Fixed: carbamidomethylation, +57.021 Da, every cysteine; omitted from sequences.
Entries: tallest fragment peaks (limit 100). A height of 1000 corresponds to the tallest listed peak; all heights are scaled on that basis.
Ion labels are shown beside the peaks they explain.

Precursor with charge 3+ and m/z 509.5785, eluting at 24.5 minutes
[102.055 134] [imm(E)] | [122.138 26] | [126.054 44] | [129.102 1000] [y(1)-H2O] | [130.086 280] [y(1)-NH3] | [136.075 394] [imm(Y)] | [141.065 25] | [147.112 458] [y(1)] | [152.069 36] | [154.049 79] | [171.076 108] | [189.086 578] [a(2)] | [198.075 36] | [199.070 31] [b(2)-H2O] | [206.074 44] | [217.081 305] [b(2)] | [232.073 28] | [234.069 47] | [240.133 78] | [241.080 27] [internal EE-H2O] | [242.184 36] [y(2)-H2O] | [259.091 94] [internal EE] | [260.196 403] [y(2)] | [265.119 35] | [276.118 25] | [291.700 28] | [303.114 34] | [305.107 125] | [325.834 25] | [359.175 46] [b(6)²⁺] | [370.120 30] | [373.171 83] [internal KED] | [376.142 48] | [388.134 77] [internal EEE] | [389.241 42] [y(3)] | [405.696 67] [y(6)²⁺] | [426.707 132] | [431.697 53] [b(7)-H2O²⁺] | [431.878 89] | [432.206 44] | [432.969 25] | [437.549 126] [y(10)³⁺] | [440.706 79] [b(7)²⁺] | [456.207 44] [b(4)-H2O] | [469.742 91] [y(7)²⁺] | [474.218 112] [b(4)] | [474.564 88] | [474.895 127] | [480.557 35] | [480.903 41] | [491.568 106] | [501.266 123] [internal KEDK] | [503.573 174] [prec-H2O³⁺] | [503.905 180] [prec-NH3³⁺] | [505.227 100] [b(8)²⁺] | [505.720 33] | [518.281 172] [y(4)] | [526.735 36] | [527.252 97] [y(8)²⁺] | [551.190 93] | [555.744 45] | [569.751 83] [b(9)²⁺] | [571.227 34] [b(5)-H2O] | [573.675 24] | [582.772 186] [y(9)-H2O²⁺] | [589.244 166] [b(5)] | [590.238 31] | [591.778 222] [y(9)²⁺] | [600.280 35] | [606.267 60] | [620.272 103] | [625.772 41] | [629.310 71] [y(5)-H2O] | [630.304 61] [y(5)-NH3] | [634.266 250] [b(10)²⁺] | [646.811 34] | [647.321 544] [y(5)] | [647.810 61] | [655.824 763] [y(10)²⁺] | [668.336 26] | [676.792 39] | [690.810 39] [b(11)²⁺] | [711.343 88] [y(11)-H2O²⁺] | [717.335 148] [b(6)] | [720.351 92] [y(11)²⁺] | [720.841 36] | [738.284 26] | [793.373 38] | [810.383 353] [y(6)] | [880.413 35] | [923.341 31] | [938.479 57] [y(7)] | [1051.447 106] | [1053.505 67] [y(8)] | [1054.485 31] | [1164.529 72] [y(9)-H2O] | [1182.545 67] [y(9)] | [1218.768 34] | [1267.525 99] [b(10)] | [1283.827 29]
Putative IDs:
#1 SEKEDKYEEEIK: 99%
Chemical formula: C65H103N15O27; Precursor error: -0.7 ppm; Explained intensity: 77%; Bonds covered: 11 of 11; Protein: Tropomyosin alpha-4 chain (TPM4, P67936); Location: 179-190; Protein's organism: Homo sapiens; Order not shown by the fragments: none

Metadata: Species sampled: Homo sapiens. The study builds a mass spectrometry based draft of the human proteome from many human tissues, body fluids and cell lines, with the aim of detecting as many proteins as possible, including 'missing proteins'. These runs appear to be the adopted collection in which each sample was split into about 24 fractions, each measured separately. The peptide ions were fragmented by HCD.